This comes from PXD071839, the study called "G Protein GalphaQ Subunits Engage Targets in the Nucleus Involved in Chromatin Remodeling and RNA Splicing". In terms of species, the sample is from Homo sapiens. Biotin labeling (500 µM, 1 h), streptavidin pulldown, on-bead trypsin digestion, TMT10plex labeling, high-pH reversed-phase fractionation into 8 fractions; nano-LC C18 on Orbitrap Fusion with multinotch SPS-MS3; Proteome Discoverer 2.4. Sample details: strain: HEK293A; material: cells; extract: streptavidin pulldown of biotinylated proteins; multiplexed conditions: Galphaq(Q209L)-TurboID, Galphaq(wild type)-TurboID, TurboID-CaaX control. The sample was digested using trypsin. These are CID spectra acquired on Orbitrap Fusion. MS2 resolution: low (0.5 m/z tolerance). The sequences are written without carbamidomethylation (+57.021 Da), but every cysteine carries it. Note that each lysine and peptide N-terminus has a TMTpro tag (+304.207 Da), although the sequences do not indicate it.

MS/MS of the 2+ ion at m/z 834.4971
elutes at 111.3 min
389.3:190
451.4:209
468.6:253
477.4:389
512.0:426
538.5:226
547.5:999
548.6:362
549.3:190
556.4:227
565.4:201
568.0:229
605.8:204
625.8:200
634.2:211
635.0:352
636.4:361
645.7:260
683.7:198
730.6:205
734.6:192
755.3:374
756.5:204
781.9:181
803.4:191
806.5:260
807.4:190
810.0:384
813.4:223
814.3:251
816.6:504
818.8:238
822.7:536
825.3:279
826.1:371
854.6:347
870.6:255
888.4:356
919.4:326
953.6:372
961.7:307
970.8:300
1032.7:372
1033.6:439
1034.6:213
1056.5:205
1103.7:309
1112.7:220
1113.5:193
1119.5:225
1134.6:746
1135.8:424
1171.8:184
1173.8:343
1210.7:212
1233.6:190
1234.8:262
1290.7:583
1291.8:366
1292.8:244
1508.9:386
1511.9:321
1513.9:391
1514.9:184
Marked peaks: y(1) (451.4); y(2) (565.4); y(3) (636.4); b(5) (806.5); b(6) (919.4); b(7) (1032.7); b(8) (1103.7); y(2)-H2O (547.5); y(2)-H2O+i (548.6)
Candidate: AATEELLANK
Confidence: 0.90
Could also be: none
Theoretical neutral mass: 1666.9751 Da
Bond coverage: 5 of 9
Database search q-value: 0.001
Taxon: Homo sapiens
Precursor neutral mass: 1666.980 Da